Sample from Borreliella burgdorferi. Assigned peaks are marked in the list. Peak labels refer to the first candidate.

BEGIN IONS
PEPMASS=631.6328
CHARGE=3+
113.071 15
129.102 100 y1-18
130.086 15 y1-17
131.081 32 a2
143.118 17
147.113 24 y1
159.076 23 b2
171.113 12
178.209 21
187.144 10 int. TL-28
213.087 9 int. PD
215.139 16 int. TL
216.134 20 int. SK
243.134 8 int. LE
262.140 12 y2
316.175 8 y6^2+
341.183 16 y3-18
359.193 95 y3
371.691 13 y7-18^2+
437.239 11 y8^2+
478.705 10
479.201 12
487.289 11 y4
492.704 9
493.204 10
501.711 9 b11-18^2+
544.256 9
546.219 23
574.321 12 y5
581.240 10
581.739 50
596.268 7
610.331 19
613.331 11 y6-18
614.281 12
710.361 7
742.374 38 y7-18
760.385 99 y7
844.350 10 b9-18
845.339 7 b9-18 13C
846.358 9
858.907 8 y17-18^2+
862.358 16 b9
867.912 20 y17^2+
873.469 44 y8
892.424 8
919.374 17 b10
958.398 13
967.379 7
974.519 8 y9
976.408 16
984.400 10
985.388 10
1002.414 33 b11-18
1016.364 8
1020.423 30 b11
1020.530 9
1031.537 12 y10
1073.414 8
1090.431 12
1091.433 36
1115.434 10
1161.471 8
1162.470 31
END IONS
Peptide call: GTSDKNN(deam)GSGTLEGSKPDK, probability 0.80; else GTSDKN(deam)NGSGTLEGSKPDK, probability 0.20